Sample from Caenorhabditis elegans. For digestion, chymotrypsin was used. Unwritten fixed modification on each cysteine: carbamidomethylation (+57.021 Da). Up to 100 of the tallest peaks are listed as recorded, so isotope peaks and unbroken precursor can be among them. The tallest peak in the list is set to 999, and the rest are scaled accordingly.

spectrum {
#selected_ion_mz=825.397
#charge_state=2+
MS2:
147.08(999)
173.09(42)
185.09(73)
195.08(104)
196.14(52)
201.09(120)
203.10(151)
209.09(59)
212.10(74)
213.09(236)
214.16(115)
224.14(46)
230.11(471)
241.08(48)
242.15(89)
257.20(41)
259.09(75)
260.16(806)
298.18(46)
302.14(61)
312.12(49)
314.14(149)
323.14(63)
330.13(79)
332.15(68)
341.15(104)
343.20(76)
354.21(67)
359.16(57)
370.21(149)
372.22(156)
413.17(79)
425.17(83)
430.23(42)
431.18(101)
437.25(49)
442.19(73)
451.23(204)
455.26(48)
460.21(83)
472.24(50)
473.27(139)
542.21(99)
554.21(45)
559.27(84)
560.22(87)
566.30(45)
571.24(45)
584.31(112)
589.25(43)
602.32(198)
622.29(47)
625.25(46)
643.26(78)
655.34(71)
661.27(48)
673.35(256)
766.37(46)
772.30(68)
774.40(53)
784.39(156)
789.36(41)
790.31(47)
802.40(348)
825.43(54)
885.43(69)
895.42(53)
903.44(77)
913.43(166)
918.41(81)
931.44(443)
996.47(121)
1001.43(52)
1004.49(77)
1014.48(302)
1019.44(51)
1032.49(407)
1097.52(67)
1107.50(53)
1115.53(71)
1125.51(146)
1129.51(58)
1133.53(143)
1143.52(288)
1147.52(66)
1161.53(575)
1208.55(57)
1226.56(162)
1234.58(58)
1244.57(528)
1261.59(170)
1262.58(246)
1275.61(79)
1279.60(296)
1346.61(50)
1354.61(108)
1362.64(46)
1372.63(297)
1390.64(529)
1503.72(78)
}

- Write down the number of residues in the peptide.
  Residue count: 14.

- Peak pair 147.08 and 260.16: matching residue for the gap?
  Measured gap 113.08 versus residue mass 113.08: a match to leucine or isoleucine (L/I).

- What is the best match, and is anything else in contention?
  #1 DKKTEAEETETQIQ	99%

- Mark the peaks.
  147.08 is y_1; 173.09 is EA-CO internal; 201.09 is EA internal; 212.10 is TQ-H2O internal; 230.11 is TQ internal; 241.08 is EE-H2O internal; 242.15 is y_2-H2O; 257.20 is KK internal; 259.09 is EE internal; 260.16 is y_2; 302.14 is TEA internal; 312.12 is EAE-H2O internal; 314.14 is TET-H2O internal; 330.13 is EAE internal; 332.15 is TET internal; 341.15 is ETQ-H2O internal; 343.20 is TQI internal; 354.21 is b_3-H2O; 359.16 is ETQ internal; 370.21 is y_3-H2O; 372.22 is b_3; 430.23 is KTEA internal; 431.18 is TEAE internal; 455.26 is b_4-H2O; 460.21 is TETQ internal; 472.24 is y_4-NH3; 473.27 is b_4; 584.31 is b_5-H2O; 602.32 is b_5; 655.34 is b_6-H2O; 673.35 is b_6; 774.40 is a_7; 784.39 is b_7-H2O; 802.40 is b_7; 903.44 is a_8; 913.43 is b_8-H2O; 931.44 is b_8; 1004.49 is a_9; 1014.48 is b_9-H2O; 1032.49 is b_9; 1133.53 is a_10; 1143.52 is b_10-H2O; 1161.53 is b_10; 1234.58 is a_11; 1244.57 is b_11-H2O; 1262.58 is b_11; 1362.64 is a_12; 1372.63 is b_12-H2O; 1390.64 is b_12; 1503.72 is b_13

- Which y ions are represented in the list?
  y1 and y2.